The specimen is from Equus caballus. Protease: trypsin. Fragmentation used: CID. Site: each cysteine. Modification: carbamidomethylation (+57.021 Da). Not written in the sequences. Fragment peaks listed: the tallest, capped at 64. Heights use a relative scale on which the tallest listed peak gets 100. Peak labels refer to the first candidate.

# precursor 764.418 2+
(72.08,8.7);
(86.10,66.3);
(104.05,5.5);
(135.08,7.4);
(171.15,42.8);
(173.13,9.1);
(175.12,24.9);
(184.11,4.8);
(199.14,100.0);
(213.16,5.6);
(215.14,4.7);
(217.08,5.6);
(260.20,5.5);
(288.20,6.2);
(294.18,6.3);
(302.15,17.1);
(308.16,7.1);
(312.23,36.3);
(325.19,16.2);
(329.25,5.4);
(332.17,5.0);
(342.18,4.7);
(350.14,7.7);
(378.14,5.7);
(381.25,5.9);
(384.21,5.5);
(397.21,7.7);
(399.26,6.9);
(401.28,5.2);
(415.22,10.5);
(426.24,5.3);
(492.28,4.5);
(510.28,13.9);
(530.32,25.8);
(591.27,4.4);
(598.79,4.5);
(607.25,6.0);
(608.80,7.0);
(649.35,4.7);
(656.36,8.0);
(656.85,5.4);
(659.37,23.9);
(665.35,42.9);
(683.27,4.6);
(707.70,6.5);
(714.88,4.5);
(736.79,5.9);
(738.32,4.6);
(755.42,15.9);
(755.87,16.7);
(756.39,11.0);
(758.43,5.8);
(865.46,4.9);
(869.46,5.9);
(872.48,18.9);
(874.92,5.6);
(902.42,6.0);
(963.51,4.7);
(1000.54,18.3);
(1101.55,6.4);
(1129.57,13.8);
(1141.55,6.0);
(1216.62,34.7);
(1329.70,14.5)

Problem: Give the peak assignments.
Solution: 175.12 [y1 +R] | 288.20 [y2 +L] | 401.28 [y3 +L] | 530.32 [y4 +E] | 659.37 [y5 +E] | 758.43 [y6 +V] | 872.48 [y7 +N] | 1000.54 [y8 +Q] | 1129.57 [y9 +E] | 1216.62 [y10 +S] | 608.80 [y10++] | 1329.70 [y11 +I] | 665.35 [y11++] | 714.88 [y12++ +V] | 199.14 [b2 +VV] | 312.23 [b3 +I] | 399.26 [b4 +S] | 656.36 [b6 +EQ] | 869.46 [b8 +NV] | 656.85 [y11-NH3++] | 381.25 [b4-H2O] | 510.28 [b5-H2O] | 171.15 [a2] | 755.42 [precursor-H2O++] | 213.16 [VI internal] | 217.08 [SE internal] | 72.08 [immonium V] | 86.10 [immonium L/I]

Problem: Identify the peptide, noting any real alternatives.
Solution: VVISEQNVEELLR
Estimated confidence: confident, 99%
Other candidates: nothing close

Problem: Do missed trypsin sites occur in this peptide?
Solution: The peptide contains none.

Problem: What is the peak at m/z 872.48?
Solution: The m/z 872.48 peak is y7, meaning the last 7 residues (NVEELLR), charge 1+.